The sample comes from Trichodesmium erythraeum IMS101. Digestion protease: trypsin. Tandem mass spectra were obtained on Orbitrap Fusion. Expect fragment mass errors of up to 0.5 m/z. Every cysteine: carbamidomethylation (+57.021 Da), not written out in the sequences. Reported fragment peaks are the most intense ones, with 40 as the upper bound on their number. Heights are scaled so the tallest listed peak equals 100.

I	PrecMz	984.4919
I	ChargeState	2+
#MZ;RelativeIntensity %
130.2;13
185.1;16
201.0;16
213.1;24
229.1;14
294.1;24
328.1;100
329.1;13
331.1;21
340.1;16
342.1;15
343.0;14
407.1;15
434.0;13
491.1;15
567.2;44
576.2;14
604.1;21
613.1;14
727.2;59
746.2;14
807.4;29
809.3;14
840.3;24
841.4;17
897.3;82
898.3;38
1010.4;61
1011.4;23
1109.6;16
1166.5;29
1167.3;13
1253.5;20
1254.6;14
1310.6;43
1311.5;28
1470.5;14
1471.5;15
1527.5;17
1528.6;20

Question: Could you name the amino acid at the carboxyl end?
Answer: It is lysine (K).

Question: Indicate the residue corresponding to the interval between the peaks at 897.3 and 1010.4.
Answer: Peak-to-peak difference 113.1; matches leucine or isoleucine (L/I), residue mass 113.1.

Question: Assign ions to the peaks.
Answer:
  294.1 y2
  407.1 y3
  567.2 y4
  727.2 y5
  840.3 y6
  897.3 y7
  1010.4 y8
  1109.6 y9
  1166.5 y10
  1253.5 y11
  1310.6 y12
  1470.5 y13
  1527.5 y14
  213.1 b2
  328.1 b3
  185.1 a2
  841.4 y6+i
  898.3 y7+i
  1011.4 y8+i
  1167.3 y10+i
  1254.6 y11+i
  1311.5 y12+i
  1471.5 y13+i
  1528.6 y14+i

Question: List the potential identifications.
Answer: VLDLGCGSGVLGLCCLFK
Conf.: secure
Also possible: none found

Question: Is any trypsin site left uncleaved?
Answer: No.

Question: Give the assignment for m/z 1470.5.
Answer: Peak m/z 1470.5 -> y13: the last 13 residues (CGSGVLGLCCLFK), charge 1+.